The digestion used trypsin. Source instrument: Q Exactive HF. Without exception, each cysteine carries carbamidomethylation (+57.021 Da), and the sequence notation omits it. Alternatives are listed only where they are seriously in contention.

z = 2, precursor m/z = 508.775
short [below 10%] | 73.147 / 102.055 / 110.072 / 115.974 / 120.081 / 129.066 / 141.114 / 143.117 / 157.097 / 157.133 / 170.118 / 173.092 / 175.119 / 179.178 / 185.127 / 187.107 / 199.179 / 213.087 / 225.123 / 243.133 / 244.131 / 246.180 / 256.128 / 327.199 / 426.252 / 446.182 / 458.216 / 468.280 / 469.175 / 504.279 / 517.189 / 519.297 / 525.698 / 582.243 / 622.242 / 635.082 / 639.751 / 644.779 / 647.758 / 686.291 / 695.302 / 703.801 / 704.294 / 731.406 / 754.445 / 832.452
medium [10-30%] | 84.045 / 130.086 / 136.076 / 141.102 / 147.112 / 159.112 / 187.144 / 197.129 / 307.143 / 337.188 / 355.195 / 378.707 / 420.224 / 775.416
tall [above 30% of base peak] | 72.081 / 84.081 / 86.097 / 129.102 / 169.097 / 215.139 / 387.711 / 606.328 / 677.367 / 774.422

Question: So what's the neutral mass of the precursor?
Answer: It is 1015.535 Da, since (m/z − 1.00728) × 2 gives that value.

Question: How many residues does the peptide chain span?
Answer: Residue count: 9.

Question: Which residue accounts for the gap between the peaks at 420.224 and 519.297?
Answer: Subtraction gives 99.073, which matches the residue mass of valine (V) (99.068).

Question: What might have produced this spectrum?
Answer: EIPASVICK - 99%

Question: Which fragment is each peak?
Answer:
mz,ion
72.08,imm(V)
84.05,imm(E-H2O)
84.08,imm(K-NH3)
86.10,imm(L/I)
102.06,a1
129.10,y1-H2O
130.09,y1-NH3
141.10,int(PA-CO)
147.11,y1
159.11,int(SV-CO)
169.10,int(PA)
187.11,int(SV)
215.14,a2
225.12,b2-H2O
243.13,b2
256.13,int(PAS)
307.14,y2
355.20,int(PASV)
378.71,y7-H2O++
387.71,y7++
420.22,y3
468.28,int(PASVI)
519.30,y4
606.33,y5
677.37,y6
774.42,y7

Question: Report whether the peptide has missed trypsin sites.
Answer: Missed cleavages: none.

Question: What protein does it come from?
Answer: 2-oxoglutarate dehydrogenase E1 component (sucA, A0ABM5LXN8), residues 122 to 130.